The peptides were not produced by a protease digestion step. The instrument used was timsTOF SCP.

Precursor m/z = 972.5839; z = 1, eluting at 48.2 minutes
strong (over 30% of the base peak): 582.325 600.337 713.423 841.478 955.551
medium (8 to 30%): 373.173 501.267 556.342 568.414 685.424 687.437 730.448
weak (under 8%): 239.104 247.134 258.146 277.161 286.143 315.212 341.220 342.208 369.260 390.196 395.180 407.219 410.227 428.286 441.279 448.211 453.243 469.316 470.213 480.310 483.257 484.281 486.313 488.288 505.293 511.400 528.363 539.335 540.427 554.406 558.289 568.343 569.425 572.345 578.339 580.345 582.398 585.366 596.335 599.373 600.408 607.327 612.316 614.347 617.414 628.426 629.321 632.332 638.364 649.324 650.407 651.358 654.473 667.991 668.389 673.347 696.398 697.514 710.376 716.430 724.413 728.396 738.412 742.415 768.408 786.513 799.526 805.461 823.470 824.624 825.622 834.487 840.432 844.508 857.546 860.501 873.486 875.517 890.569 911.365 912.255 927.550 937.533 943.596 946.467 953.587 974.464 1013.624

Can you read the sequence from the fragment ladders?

The precursor at m/z 972.5839, charge 1+, has a neutral mass of 971.577 Da.

y series, reading in from the C-terminus, initial value water plus a proton (19.018):
y 600.408: +581.390 = an unresolved gap
y 687.437: +87.029 = S
y 786.513: +99.076 = V
y 857.546: +71.033 = A
Step from the last y ion to MH+: 115.04 = D

b ladder as read from the N-terminus, with a proton (1.007) as the base:
b 286.143: +285.136 = a mass that would fit E + R, or V + W
b 373.173: +87.030 = S
b 501.267: +128.094 = K
b 600.337: +99.070 = V
b 713.423: +113.086 = L/I
b 841.478: +128.055 = Q
Last b ion to MH+ minus water: 113.10 = L/I

Peptide match DAVSKVLQI; calc. mass 971.565 Da. The mass differences alone cannot distinguish L from I.

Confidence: 99%
Marked peaks:
* 258.146 = a3
* 286.143 = b3
* 341.220 = internal VLQ
* 373.173 = b4
* 428.286 = internal SKVL
* 469.316 = internal KVLQ
* 483.257 = b5-H2O
* 501.267 = b5
* 572.345 = a6
* 582.325 = b6-H2O
* 600.337 = b6
* 600.408 = y5
* 685.424 = a7
* 687.437 = y6
* 696.398 = b7-NH3
* 713.423 = b7
* 786.513 = y7
* 823.470 = b8-H2O
* 841.478 = b8
* 857.546 = y8
* 955.551 = precursor-NH3